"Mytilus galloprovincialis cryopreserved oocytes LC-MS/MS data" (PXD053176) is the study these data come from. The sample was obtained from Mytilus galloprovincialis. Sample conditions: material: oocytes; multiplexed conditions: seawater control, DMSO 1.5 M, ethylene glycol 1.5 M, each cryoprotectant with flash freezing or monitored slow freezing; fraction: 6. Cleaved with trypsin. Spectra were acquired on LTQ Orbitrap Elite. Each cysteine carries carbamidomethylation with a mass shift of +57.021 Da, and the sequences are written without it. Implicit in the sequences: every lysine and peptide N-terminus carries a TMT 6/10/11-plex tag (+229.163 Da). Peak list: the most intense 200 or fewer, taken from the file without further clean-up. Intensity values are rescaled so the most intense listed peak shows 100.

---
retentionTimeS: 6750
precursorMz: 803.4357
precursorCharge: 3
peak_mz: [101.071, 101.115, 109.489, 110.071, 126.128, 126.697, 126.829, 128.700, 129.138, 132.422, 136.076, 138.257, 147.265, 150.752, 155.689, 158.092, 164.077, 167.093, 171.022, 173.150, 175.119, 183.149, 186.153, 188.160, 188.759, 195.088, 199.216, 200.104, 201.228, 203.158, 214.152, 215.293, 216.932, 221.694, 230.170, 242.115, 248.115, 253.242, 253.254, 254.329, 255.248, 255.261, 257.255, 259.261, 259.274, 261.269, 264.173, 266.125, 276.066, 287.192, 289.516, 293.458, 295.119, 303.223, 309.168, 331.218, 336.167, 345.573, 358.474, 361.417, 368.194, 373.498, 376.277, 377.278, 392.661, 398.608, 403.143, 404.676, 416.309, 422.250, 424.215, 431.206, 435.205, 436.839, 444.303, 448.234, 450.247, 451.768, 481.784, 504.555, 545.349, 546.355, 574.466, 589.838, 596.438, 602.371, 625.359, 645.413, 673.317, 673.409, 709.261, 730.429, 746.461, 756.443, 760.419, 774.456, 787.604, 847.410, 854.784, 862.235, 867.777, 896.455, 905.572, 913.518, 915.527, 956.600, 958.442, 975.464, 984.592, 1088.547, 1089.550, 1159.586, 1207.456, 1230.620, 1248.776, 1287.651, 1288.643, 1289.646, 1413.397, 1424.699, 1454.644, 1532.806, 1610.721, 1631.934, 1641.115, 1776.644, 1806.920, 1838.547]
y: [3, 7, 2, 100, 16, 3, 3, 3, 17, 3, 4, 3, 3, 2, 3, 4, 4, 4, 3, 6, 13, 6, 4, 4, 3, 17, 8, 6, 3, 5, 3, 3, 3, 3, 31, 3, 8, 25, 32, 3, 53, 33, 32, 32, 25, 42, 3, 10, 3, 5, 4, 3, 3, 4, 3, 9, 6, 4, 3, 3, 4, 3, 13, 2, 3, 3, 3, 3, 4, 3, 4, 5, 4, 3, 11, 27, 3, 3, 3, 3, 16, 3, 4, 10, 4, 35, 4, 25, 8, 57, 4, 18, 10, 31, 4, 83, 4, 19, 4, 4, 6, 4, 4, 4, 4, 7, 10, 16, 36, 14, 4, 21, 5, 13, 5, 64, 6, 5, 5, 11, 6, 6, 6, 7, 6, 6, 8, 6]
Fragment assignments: 101.071 [Q immonium] | 110.071 [H immonium] | 126.128 [tag reporter] | 129.138 [tag reporter] | 158.092 [y1-NH3] | 167.093 [int. HG-CO] | 175.119 [y1] | 195.088 [int. HG] | 200.104 [int. GAA] | 230.170 [whole tag] | 266.125 [int. HGA] | 276.066 [int. DC] | 303.223 [a1] | 331.218 [b1] | 416.309 [a2] | 431.206 [y3-NH3] | 444.303 [b2] | 448.234 [y3] | 545.349 [b3] | 546.355 [b3+i] | 589.838 [b10^2] | 602.371 [b4] | 625.359 [b11^2] | 645.413 [a5] | 673.409 [b5] | 746.461 [a6] | 756.443 [b6-H2O] | 774.456 [b6] | 847.410 [y7] | 956.600 [a8] | 958.442 [y8-NH3] | 975.464 [y8] | 984.592 [b8] | 1088.547 [y9] | 1089.550 [y9+i] | 1159.586 [y10] | 1230.620 [y11] | 1287.651 [y12] | 1424.699 [y13] | 1806.920 [y17]
Call: TLTGATPLHGAALQGNIDCIR 99%
Formula: C100[13C]4H175N30[15N]O32S
Precursor error: +0.3 ppm
Matched intensity: 56%
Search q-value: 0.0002
Observed mass: 2407.285 Da
Order taken from the database: P7-L8, G15-D18, C19-I20